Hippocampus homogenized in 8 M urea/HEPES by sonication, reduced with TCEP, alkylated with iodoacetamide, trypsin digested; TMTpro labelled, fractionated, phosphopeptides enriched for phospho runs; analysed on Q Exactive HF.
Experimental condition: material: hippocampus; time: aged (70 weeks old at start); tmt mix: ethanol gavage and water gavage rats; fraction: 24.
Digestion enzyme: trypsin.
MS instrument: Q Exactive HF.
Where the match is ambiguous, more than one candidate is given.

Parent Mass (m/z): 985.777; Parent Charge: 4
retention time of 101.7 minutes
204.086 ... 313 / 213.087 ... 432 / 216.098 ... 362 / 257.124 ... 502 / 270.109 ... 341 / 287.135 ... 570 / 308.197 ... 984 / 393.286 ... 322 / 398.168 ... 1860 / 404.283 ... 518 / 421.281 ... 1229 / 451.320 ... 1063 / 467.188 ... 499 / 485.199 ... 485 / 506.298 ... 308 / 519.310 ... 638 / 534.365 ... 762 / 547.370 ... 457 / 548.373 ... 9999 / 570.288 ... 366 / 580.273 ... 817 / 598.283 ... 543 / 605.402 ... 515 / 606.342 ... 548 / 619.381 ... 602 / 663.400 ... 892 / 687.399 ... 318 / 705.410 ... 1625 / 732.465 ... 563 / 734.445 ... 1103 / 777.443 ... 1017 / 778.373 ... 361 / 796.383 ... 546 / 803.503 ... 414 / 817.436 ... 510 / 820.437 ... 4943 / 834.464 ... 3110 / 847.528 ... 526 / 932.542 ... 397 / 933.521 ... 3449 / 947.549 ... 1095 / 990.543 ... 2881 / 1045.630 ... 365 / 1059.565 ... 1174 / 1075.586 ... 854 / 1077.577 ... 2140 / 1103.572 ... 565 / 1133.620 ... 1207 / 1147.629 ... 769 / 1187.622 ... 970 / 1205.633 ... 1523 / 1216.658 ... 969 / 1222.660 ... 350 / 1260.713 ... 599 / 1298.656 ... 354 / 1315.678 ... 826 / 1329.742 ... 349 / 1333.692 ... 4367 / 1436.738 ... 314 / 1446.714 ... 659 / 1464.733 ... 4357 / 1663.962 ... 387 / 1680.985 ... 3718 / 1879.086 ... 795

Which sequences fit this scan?
1. (tmtpro)-VDSVDLGSQQMPDGQSLPTPPIILAELGNDPK(tmtpro)	0.99

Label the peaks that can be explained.
548.37: y2
820.44: b5
1333.69: b10
1464.73: b11
1680.99: y13
933.52: b6
834.46: y5
990.54: b7
1077.58: b8
398.17: int PDGQ
705.41: b4
1205.63: b9
421.28: int PPII
1059.57: b8-H2O
947.55: y6
451.32: y1
777.44: y4
308.20: int PPI
1187.62: b9-H2O
663.40: y3
1315.68: b10-H2O
1879.09: y15
1147.63: y8
534.37: int PPIIL
1446.71: b11-H2O
519.31: b2
619.38: int PTPPII
1260.71: y9
606.34: b3
598.28: int PDGQSL
404.28: b1
605.40: int PPIILA
817.44: y5-NH3
257.12: int QQ
485.20: int PDGQS
213.09: int PD
1663.96: y13-NH3
216.10: int SQ
270.11: int PDG
687.40: y10^2
1436.74: a11
506.30: int PTPPI

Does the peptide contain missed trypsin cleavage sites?
None present.

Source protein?
Beta-Ala-His dipeptidase (Cndp1, Q66HG3), residues 67 to 98.

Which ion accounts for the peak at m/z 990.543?
m/z 990.543 is labelled b7, which refers to the first 7 residues (VDSVDLG), charge 1+.

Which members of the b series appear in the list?
b1, b2, b3, b4, b5, b6, b7, b8, b9, b10 and b11.